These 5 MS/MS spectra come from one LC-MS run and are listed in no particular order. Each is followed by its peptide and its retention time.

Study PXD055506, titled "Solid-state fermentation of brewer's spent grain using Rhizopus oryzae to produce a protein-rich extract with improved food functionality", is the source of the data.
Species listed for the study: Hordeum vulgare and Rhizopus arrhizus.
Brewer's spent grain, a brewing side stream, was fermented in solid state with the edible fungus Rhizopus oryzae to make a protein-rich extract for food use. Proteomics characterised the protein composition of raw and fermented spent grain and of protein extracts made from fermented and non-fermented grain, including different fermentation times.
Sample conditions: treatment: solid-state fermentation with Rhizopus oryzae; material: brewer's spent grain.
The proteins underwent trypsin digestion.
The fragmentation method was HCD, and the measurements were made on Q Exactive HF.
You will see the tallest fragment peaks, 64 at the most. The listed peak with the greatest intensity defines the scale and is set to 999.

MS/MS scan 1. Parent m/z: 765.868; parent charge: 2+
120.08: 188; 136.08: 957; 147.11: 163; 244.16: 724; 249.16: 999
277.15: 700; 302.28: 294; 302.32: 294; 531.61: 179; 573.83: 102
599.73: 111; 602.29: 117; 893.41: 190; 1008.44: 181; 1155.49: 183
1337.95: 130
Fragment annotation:
120.08  Imm-F
136.08  Imm-Y
147.11  y1
244.16  y2
249.16  a2
277.15  b2
602.29  y5
893.41  y8
1008.44  y9
1155.49  y10
Candidates: {"LYVFDGYAGWDPK": "confident, 99%"}
RT: 47.0 min

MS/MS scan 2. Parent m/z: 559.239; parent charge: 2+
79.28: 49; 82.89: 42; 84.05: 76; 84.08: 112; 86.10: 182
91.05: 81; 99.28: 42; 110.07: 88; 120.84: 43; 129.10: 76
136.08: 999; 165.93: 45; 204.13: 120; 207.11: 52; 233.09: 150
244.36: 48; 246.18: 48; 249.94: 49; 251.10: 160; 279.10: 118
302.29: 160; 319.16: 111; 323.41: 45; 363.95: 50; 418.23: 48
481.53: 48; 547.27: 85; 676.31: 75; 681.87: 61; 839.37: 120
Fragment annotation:
84.05  Imm-E-H2O
84.08  Imm-K-NH3
129.10  y1-H2O
136.08  Imm-Y
204.13  y2
251.10  a2
279.10  b2
319.16  y3
418.23  y4
547.27  y5
676.31  y6
839.37  y7
Candidates: {"YDYEEVDGK": "confident, 99%"}
RT: 20.5 min

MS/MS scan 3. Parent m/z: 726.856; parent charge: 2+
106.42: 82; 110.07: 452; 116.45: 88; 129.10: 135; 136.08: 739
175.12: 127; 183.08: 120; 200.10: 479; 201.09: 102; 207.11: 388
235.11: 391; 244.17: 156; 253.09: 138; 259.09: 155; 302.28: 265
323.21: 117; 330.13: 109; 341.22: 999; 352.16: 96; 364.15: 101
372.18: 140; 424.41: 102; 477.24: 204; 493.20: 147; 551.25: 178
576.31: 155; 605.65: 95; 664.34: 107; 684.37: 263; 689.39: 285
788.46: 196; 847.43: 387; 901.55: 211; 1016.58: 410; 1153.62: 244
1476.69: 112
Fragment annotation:
129.10  y1-H2O
136.08  Imm-Y
183.08  internal AE-H2O
201.09  internal AE
207.11  a2
235.11  b2
244.17  y2
259.09  internal EE
323.21  y3-H2O
330.13  internal AEE
341.22  y3
364.15  b3
372.18  internal EEI
493.20  b4
684.37  y6
847.43  y7
Candidates: {"YAEEIYSQQPPK": "confident, 99%"}
RT: 22.3 min

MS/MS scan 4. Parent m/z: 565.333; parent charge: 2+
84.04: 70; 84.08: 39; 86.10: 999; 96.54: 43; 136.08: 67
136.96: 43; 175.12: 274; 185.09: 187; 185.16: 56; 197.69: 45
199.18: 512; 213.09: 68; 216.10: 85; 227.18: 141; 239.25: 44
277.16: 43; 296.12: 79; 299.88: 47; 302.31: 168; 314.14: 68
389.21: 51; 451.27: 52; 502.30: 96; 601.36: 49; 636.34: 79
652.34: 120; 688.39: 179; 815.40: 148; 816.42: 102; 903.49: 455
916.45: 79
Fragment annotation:
84.04  Imm-Q-NH3
86.10  Imm-L/I
175.12  y1
199.18  a2
216.10  internal SQ
227.18  b2
389.21  y3
502.30  y4
601.36  y5
688.39  y6
903.49  y8
Candidates: {"LISQSVLVDR": "confident, 99%"}
RT: 26.9 min

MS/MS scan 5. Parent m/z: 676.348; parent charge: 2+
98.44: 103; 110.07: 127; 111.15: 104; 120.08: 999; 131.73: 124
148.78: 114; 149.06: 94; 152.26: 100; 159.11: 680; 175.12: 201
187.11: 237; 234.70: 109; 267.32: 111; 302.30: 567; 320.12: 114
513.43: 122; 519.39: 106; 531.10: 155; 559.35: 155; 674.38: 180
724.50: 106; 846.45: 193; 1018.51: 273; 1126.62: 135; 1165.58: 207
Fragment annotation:
120.08  Imm-F
159.11  a2
175.12  y1
187.11  b2
320.12  internal FGD
559.35  y5
674.38  y6
846.45  y8
1018.51  y10
1165.58  y11
Candidates: {"SVFGDATDSAILR": "confident, 99%"}
RT: 37.5 min